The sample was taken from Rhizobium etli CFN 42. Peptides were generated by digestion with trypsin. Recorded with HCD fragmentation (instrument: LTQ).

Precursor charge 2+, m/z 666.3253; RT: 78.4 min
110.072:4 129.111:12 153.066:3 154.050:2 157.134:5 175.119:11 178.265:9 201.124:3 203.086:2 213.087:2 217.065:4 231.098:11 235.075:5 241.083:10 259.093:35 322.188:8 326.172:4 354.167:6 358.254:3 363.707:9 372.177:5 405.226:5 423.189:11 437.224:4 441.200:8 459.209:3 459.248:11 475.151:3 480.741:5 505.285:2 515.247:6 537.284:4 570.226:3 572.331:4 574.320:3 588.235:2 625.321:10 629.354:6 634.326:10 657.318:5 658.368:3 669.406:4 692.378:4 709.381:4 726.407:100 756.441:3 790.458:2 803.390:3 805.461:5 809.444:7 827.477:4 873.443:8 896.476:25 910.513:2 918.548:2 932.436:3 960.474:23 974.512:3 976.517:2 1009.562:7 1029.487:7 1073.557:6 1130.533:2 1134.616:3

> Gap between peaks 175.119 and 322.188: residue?
With a residue mass of 147.068, phenylalanine (F) matches the gap of 147.069.

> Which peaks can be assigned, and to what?
m/z 175.119: y1+ +R
m/z 322.188: y2+ +F
m/z 459.248: y3+ +H
m/z 572.331: y4+ +L
m/z 629.354: y5+ +G
m/z 726.407: y6+ +P
m/z 363.707: y6++
m/z 873.443: y7+ +M[Oxidation]
m/z 437.224: y7++
m/z 960.474: y8+ +S
m/z 480.741: y8++
m/z 1073.557: y9+ +I
m/z 537.284: y9++
m/z 259.093: b2+ +EE
m/z 372.177: b3+ +I
m/z 459.209: b4+ +S
m/z 709.381: y6-NH3+
m/z 809.444: y7-CH4SO+
m/z 405.226: y7-CH4SO++
m/z 896.476: y8-CH4SO+
m/z 1009.562: y9-CH4SO+
m/z 505.285: y9-CH4SO++
m/z 241.083: b2-H2O+
m/z 354.167: b3-H2O+
m/z 441.200: b4-H2O+
m/z 588.235: b5-H2O+
m/z 231.098: a2+
m/z 634.326: precursor-CH4SO++
m/z 657.318: precursor-H2O++
m/z 201.124: internal IS
m/z 217.065: internal SM[Oxidation]-H2O
m/z 235.075: internal SM[Oxidation]
m/z 110.072: imm H

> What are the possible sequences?
EEISM[Oxidation]PGLHFR
Chance of being right: 0.99

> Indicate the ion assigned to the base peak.
m/z 726.407 corresponds to y6+, i.e. the last 6 residues (PGLHFR), charge 1+.

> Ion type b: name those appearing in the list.
b2, b3 and b4.

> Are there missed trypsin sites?
It has none.

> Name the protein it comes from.
Protein HflK (hflK, Q2K6H0), residues 99 to 109.